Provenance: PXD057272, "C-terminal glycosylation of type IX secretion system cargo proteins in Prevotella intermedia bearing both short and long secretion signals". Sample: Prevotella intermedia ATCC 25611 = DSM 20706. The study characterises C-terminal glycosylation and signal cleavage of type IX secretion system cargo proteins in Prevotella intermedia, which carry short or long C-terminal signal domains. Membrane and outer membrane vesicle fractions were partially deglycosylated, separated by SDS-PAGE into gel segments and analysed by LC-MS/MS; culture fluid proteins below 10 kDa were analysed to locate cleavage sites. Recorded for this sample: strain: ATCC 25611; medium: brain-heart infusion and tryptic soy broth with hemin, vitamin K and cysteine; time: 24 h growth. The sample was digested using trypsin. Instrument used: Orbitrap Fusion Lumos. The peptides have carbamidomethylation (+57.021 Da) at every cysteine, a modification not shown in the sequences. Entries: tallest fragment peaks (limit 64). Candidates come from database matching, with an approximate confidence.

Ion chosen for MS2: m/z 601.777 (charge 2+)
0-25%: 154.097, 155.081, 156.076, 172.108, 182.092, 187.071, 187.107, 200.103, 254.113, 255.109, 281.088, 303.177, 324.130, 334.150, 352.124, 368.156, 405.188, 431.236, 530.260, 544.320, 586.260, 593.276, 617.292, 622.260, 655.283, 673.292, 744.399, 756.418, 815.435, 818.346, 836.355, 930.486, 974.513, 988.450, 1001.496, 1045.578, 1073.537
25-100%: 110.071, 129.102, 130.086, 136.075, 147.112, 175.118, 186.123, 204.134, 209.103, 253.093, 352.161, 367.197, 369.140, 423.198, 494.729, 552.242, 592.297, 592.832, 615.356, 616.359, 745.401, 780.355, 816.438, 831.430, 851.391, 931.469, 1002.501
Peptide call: VDHAYSYYGK
Confidence in the match: 99%
Monoisotopic mass: 1201.5404 Da
Share of listed intensity explained: 58%
Backbone bonds with an ion: 9 of 9
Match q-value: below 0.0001
Measured neutral mass: 1201.539 Da
Order not shown by the fragments: none
Peak identities: 110.071 is immonium H; 129.102 is y(1)-H2O; 130.086 is y(1)-NH3; 136.075 is immonium Y; 147.112 is y(1); 186.123 is y(2)-H2O; 187.107 is a(2); 204.134 is y(2); 209.103 is internal-HA; 253.093 is internal-DH; 324.130 is internal-DHA; 334.150 is b(3)-H2O; 352.161 is b(3); 367.197 is y(3); 405.188 is b(4)-H2O; 423.198 is b(4); 494.729 is y(8)++; 530.260 is y(4); 552.242 is y(9)++; 586.260 is b(5); 617.292 is y(5); 655.283 is b(6)-H2O; 673.292 is b(6); 780.355 is y(6); 818.346 is b(7)-H2O; 836.355 is b(7); 851.391 is y(7); 988.450 is y(8)
Likely co-fragmented peptide: QAADAEALQQR, charge 2, m/z 600.80; its peaks: 175.118 is y(1); 200.103 is b(2); 303.177 is y(2); 431.236 is y(3); 544.320 is y(4); 615.356 is y(5); 744.399 is y(6); 815.435 is y(7); 1001.496 is y(9)